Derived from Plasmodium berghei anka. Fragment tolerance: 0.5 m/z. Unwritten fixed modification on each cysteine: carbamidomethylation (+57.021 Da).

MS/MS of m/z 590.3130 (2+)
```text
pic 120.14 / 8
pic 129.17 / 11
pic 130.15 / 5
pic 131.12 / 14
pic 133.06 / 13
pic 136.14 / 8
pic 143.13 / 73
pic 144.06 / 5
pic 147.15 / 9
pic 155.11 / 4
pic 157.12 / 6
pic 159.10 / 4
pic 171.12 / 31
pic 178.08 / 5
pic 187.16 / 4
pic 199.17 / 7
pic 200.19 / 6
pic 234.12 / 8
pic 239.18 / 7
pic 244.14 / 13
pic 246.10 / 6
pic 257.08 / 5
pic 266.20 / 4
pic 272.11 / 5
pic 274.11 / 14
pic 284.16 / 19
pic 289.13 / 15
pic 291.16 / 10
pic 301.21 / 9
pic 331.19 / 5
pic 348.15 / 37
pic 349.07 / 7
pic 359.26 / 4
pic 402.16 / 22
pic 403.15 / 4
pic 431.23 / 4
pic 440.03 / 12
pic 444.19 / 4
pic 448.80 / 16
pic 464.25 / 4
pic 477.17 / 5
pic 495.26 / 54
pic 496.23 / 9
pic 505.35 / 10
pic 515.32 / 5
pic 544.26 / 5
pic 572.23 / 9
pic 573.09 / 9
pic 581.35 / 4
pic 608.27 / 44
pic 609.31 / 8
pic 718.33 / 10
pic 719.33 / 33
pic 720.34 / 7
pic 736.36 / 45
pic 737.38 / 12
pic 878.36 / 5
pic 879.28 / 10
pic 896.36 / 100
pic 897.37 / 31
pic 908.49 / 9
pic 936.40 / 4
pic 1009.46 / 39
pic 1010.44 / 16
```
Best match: GLLCQLFGGSK
Confidence in the match: 0.99
Modified residues: only the fixed ones
Formula: C52H86N14O15S
Calculated mass: 1178.6118 Da
Mass error: -0.3 ppm
Matched intensity: 75%
Bonds covered: 9 of 10
Neutral mass: 1178.611 Da
Order taken from the database: G1-L2
Ion assignments:
896.36 y8
143.13 a2
495.26 y5
736.36 y7
608.27 y6
1009.46 y9
348.15 y4
719.33 y7-NH3
171.12 b2
897.37 y8 isotope
284.16 b3
448.80 y8++
1010.44 y9 isotope
274.11 y3-NH3
737.38 y7 isotope
291.16 y3
718.33 y7-H2O
879.28 y8-NH3
505.35 y9++
147.15 y1
496.23 y5 isotope
572.23 b5
234.12 y2
120.14 immonium F
609.31 y6 isotope
720.34 y7-NH3 isotope
331.19 y4-NH3
878.36 y8-H2O
544.26 a5
477.17 y5-H2O
444.19 b4
266.20 b3-H2O
581.35 precursor-H2O++